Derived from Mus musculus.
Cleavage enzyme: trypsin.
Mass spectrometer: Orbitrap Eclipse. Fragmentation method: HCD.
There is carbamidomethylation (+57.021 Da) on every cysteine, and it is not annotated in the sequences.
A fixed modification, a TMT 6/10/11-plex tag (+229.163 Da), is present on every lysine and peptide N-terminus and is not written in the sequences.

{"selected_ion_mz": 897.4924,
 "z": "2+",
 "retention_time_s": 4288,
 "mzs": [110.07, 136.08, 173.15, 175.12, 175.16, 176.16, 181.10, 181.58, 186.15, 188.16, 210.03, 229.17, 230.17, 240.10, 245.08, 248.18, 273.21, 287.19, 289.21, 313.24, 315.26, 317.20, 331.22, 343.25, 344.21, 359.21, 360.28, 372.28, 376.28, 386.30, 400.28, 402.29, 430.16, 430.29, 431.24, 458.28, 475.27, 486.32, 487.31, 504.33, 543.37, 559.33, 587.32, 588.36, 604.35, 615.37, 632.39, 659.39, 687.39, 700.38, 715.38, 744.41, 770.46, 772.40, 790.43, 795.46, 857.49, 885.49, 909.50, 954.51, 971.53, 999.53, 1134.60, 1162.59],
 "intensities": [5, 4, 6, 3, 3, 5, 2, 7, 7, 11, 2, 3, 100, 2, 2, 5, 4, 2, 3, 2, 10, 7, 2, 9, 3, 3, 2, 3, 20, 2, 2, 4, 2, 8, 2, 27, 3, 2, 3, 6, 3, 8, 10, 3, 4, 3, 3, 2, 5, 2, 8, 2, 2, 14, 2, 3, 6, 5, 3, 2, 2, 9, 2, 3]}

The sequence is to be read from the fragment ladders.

Neutral mass 1792.970 Da (precursor m/z 897.4924, 2+).

We read the y series from the C-terminus, starting from water plus a proton (19.018):
y1 376.28: +357.26 = K(+229.16)
y2 504.33: +128.05 = Q
y3 632.39: +128.06 = Q
y4 795.46: +163.07 = Y
y5 909.50: +114.04 = N
The whole peptide (MH+) lies 884.48 above the last y ion, matching residues left unassigned

Stepping through the b ions from the N-terminus, beginning from a proton (1.007):
b1 343.25: +342.24 = L/I with the terminal +229.16
b2 458.28: +115.03 = D
b3 587.32: +129.04 = E
b4 715.38: +128.06 = Q
b5 772.40: +57.02 = G
b6 885.49: +113.09 = L/I
b7 999.53: +114.04 = N
b8 1162.59: +163.06 = Y
Going from the last b ion to the whole peptide (MH+ minus water): 613.38 = residues left unassigned

It matches LDEQGLNYQQK, which is 1792.973 Da by calculation. The ladders do not distinguish L from I.

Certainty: high
Ions assigned:
* 136.08 = immonium Y
* 230.17 = intact tag
* 315.26 = a1+
* 343.25 = b1+
* 376.28 = y1+
* 430.16 = internal DEQG
* 430.29 = a2+
* 458.28 = b2+
* 486.32 = y2-H2O+
* 487.31 = y2-NH3+
* 504.33 = y2+
* 559.33 = a3+
* 587.32 = b3+
* 615.37 = y3-NH3+
* 632.39 = y3+
* 687.39 = a4+
* 715.38 = b4+
* 744.41 = a5+
* 772.40 = b5+
* 795.46 = y4+
* 857.49 = a6+
* 885.49 = b6+
* 909.50 = y5+
* 971.53 = a7+
* 999.53 = b7+
* 1134.60 = a8+
* 1162.59 = b8+